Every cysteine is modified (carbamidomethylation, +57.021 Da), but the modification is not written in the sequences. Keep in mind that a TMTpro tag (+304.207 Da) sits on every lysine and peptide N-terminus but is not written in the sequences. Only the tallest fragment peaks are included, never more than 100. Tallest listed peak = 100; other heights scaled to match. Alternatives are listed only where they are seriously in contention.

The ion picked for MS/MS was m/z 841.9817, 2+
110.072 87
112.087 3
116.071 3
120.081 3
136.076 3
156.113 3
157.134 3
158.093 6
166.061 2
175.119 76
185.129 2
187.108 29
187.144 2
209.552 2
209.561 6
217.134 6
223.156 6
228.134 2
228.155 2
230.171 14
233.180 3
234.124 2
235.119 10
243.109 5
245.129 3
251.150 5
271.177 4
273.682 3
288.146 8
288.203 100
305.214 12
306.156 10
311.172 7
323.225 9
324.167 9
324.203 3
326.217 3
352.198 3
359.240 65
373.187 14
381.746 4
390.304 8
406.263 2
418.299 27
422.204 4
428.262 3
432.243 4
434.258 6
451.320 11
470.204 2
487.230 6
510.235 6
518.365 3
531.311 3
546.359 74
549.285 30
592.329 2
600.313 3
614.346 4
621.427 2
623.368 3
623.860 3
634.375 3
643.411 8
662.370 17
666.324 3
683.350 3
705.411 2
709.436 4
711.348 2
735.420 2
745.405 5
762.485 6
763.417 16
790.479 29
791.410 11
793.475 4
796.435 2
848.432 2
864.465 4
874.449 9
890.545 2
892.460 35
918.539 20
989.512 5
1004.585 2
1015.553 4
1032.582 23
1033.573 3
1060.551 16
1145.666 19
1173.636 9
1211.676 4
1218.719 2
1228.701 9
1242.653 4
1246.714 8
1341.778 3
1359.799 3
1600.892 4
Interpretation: IQPFQNLTLHPA
Certainty: 99%
Mass error: +0.7 ppm
Intensity explained: 40%
Bonds covered: 10 of 11
Protein match: Branched-chain-amino-acid aminotransferase, mitochondrial (BCAT2, O15382)
Position in protein: 80-91
Taxon: Homo sapiens
Observed mass: 1681.949 Da
Residues whose order the peaks leave open: P11-A12
Assignments:
187.108	y2
324.167	y3
418.299	b1
546.359	b2
643.411	b3
790.479	b4
918.539	b5
1032.582	b6
1145.666	b7
1246.714	b8
1359.799	b9
306.156	y3-H2O
1015.553	b6-NH3
1228.701	b8-H2O
1341.778	b9-H2O
390.304	a1
518.365	a2
762.485	a4
890.545	a5
1004.585	a6
1218.719	a8
352.198	int(TLH)
373.187	int(QPF)
487.230	int(PFQN)
600.313	int(PFQNL)
110.072	imm. H
120.081	imm. F
305.214	tag ion

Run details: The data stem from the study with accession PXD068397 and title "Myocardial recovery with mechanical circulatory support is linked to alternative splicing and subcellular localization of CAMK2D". The biological source of the sample is Homo sapiens. The proteins underwent trypsin digestion. Instrument | Q Exactive HF-X. Note that fragments of known charge are reported as if singly charged.